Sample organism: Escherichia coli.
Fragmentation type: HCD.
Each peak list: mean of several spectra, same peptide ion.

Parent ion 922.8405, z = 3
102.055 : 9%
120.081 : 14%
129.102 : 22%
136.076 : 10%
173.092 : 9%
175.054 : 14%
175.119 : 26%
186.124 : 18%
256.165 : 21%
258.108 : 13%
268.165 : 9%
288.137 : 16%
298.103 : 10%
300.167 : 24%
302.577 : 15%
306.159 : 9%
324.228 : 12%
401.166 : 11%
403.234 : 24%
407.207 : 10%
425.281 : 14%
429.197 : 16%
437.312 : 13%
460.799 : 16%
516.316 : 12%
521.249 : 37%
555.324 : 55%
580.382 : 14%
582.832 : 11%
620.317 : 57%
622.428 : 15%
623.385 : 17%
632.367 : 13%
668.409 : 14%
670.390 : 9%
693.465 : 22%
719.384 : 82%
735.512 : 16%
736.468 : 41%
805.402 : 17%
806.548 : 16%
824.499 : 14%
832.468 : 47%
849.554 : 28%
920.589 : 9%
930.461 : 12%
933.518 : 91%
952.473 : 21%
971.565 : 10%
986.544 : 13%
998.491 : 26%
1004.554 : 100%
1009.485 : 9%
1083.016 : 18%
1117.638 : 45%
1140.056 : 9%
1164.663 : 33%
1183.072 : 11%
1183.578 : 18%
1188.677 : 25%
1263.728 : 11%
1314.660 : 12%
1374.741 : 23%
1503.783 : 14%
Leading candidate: [Carbamyl]-AGKPLLIIAEDVEGEALATLVVNTMR
Est. probability: 95%
Mods: carbamylation on the N-terminus; Chemical formula: C121H208N32O39S; Matched intensity: 66%; Taxon: Escherichia coli; Stretches of unproven order: A1-K3, P4-L6, E10-D11, G14-E15
Peak annotations:
  175.119 y1
  306.159 y2
  407.207 y3
  521.249 y4
  620.317 y5
  719.384 y6
  832.468 y7
  933.518 y8
  1004.554 y9
  1117.638 y10
  1188.677 y11
  1374.741 y13
  1503.783 y14
  300.167 b3
  623.385 b6
  736.468 b7
  849.554 b8
  425.281 b8++
  920.589 b9
  460.799 b9++
  1164.663 b11
  582.832 b11++
  1263.728 b12
  632.367 b12++
  986.544 y9-H2O
  516.316 b10-H2O++
  173.092 internal AT
  186.124 internal GK
  256.165 internal ALA
  258.108 internal GEA
  324.228 internal PLL
  401.166 internal DVEG
  429.197 internal IAED
  437.312 internal PLLI
  102.055 imm. E